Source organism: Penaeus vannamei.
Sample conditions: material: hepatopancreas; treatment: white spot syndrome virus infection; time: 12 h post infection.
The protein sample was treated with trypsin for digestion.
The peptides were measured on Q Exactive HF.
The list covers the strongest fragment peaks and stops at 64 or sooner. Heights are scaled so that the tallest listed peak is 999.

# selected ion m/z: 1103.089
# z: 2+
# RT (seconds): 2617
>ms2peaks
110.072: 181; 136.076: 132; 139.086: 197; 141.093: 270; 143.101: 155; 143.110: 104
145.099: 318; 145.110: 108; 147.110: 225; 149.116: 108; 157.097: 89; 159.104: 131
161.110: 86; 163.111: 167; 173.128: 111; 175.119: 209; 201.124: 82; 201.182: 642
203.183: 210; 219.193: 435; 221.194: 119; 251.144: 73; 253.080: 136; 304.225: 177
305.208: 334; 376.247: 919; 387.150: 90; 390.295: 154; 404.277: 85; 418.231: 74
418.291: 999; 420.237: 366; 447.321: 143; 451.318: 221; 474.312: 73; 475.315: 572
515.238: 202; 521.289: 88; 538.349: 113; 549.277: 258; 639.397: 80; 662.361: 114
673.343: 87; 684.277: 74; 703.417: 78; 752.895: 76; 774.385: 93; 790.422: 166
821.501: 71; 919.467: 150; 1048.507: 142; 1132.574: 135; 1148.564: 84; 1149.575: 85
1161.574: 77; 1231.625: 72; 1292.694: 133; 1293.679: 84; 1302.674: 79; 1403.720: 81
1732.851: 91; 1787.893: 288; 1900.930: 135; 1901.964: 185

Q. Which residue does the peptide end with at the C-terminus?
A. That is lysine (K).

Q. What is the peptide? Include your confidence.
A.
1) [iTRAQ8plex]-DELQEELNQYTSK[iTRAQ8plex] [highly likely]

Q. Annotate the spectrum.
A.
451.318  y1
538.349  y2
639.397  y3
420.237  b1
549.277  b2
662.361  b3
790.422  b4
919.467  b5
1048.507  b6
1161.574  b7
521.289  a2
136.076  imm(Y)

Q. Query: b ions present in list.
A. b1, b2, b3, b4, b5, b6 and b7.

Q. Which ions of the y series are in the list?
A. y1, y2 and y3.

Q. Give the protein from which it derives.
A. Putative myosin heavy chain, non-muscle-like (C7M84_023302, A0A3R7MQU7), residues 1240 to 1252.

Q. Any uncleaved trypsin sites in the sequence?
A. The peptide contains none.